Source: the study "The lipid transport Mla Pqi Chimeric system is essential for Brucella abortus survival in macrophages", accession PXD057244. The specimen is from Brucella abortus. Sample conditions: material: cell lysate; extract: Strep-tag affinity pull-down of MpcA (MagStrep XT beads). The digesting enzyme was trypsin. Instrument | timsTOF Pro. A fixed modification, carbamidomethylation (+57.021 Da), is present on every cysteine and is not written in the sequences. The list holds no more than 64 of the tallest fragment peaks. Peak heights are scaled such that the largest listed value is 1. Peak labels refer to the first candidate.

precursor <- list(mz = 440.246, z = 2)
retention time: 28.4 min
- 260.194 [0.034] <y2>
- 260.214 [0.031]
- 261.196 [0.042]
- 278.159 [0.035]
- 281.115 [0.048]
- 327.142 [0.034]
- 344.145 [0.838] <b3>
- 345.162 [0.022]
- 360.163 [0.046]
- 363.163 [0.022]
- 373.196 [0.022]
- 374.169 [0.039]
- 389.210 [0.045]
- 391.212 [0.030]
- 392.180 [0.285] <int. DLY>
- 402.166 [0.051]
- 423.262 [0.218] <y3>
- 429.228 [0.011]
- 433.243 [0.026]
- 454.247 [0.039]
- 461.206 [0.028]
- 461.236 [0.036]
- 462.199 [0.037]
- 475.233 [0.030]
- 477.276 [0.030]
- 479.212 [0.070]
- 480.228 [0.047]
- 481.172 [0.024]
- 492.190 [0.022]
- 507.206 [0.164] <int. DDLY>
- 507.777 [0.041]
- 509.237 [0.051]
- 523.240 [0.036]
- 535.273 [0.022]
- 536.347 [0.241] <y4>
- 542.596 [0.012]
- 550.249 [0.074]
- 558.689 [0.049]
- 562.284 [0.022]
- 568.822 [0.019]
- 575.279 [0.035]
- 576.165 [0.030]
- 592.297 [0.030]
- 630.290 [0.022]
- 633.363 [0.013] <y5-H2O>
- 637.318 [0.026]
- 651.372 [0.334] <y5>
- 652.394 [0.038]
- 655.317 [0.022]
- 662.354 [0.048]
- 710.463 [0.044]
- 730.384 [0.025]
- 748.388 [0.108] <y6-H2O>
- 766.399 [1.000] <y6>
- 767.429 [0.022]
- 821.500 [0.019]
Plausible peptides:
* LDDLYLK 0.99
Molecular formula: C41H66N8O13
Monoisotopic mass: 878.4749 Da
Explained intensity: 68%
Bonds covered: 5 of 6